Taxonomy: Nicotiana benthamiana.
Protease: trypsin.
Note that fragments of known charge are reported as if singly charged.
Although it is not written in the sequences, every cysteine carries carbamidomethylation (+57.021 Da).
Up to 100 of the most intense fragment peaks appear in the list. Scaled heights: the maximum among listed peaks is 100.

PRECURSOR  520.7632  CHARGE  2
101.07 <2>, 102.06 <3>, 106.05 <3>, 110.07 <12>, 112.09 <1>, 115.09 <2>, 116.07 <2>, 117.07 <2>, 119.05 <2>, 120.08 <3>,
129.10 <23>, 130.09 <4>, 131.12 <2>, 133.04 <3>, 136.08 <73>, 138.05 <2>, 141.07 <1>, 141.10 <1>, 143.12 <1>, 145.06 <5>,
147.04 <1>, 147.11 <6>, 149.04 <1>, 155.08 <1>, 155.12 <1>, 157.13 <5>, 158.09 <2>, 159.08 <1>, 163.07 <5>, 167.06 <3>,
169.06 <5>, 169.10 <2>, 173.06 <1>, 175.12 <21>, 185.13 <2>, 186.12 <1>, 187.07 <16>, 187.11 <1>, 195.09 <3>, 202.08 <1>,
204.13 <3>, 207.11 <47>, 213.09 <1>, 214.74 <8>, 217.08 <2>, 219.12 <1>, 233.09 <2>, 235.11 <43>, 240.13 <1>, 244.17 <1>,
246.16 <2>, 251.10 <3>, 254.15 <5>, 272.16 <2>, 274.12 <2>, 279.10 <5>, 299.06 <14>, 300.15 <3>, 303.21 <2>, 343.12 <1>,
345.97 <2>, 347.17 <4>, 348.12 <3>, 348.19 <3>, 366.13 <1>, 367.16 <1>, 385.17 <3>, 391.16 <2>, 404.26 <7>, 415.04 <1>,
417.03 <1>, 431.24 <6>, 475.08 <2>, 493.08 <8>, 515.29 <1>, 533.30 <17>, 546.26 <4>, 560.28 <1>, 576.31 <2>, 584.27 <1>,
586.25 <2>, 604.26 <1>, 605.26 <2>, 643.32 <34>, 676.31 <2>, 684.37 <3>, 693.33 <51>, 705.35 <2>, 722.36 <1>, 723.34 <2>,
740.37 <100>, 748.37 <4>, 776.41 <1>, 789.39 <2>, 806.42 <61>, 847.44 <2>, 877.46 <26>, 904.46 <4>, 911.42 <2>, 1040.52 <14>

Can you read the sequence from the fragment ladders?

Converting the precursor at m/z 520.7632 (2+) to neutral mass gives 1039.512 Da.

From a start of water plus a proton (19.018), the y ions read from the C-terminal end:
y1 175.12: +156.10 = R
y2 303.21: +128.09 = K
y3 404.26: +101.05 = T
y4 533.30: +129.04 = maybe E
y5 693.33: +160.03 = C(+57.02)
y6 806.42: +113.09 = L/I
y7 877.46: +71.04 = A
Last y ion to MH+: 163.06 = Y

The b ions, taken from the N-terminus, build up from a proton (1.007):
b2 235.11: +234.10 = possibly A + Y, or F + S, or H + P
b3 348.19: +113.08 = L/I

Putting the steps together: YALC<129.04>TKR. This is not a full sequence. Each L may be isoleucine.

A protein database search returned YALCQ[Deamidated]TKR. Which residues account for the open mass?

The gap of 129.04 is Q[Deamidated], calculated 129.043.
Calculated mass 1039.512 Da; observed 1039.512 Da.

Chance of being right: 0.99
Peaks accounted for: imm Y (136.08), y6 (806.42), y5 (693.33), a2 (207.11), b2 (235.11), y7 (877.46), y1 (175.12), y4 (533.30), precursor (1040.52), y3 (404.26), int. AL-CO (157.13), y5++ (347.17), b3 (348.19), imm C(cam) (133.04), int. LC (274.12), y1-NH3 (158.09), y2 (303.21), y5-NH3 (676.31), int. AL (185.13), y6-NH3 (789.39), imm R-NH3 (112.09), y4-H2O (515.29)